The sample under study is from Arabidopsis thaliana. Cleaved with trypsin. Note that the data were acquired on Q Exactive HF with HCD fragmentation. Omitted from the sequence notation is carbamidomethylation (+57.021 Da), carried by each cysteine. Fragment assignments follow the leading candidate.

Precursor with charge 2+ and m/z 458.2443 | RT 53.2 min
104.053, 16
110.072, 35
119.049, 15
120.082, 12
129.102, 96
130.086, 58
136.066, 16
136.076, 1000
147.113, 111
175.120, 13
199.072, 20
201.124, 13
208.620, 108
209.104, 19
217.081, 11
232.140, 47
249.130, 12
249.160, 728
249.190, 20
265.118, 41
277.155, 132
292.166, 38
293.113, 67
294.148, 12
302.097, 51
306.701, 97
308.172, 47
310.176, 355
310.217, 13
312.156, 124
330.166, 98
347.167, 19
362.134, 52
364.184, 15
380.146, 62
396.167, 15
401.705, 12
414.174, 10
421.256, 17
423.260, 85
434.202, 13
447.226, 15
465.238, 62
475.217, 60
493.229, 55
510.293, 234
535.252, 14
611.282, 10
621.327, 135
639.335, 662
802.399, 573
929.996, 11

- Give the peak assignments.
  y(1) = 147.113, y(2) = 310.176, y(3) = 423.260, y(4) = 510.293, y(5) = 639.335, y(6) = 802.399, y(6)²⁺ = 401.705, b(2) = 277.155, b(4) = 493.229, y(1)-H2O = 129.102, y(1)-NH3 = 130.086, y(2)-H2O = 292.166, y(5)-H2O = 621.327, b(4)-H2O = 475.217, a(2) = 249.160, a(4) = 465.238, int ES-H2O = 199.072, int SL = 201.124, int ES = 217.081, int YE-CO = 265.118, int YE = 293.113, int ESL-H2O = 312.156, int ESL = 330.166, int YES-H2O = 362.134, int SLY = 364.184, int YES = 380.146, Imm-Y = 136.076

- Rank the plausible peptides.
  LYESLYK
Confidence in the match: 0.99

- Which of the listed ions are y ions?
  y1, y2, y3, y4, y5 and y6.

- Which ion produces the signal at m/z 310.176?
  Assignment for m/z 310.176: y(2), i.e. the last 2 residues (YK), charge 1+.